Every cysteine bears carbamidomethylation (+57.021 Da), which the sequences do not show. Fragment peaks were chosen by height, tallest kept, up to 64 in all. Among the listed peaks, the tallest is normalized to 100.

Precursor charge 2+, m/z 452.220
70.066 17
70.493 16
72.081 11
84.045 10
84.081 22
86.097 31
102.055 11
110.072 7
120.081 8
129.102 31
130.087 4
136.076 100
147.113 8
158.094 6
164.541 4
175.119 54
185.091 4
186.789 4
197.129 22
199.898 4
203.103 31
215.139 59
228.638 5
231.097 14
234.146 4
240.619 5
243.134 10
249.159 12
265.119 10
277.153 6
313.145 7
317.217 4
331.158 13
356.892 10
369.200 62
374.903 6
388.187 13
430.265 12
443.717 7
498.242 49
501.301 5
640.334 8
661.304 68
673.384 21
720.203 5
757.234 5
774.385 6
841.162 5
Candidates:
* ELYEGHR (0.99)
Modifications: none; Matched intensity: 62%; Bond coverage: 5 of 6
Fragment ions:
m/z 175.12: y_1
m/z 369.20: y_3
m/z 498.24: y_4
m/z 661.30: y_5
m/z 331.16: y_5^2
m/z 774.39: y_6
m/z 243.13: b_2
m/z 158.09: y_1-NH3
m/z 240.62: y_4-H2O^2
m/z 388.19: b_3-H2O
m/z 102.06: a_1
m/z 215.14: a_2
m/z 249.16: int. LY-CO
m/z 277.15: int. LY
m/z 84.05: imm E-H2O
m/z 86.10: imm L/I
m/z 110.07: imm H
m/z 136.08: imm Y

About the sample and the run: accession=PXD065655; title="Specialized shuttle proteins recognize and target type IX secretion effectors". The biological material was derived from Flavobacterium johnsoniae. Sample details: strain: CJ1827 (streptomycin-resistant derivative of ATCC 17061); material: cell lysate; medium: Casitone Yeast Extract (CYE); extract: anti-GFP co-immunoprecipitation after DSSO cross-linking. The enzyme used for digestion was trypsin. Mass spectrometer used: Q Exactive Plus. The peak lists were processed by MaxQuant, which moves fragments of known charge to their 1+ m/z.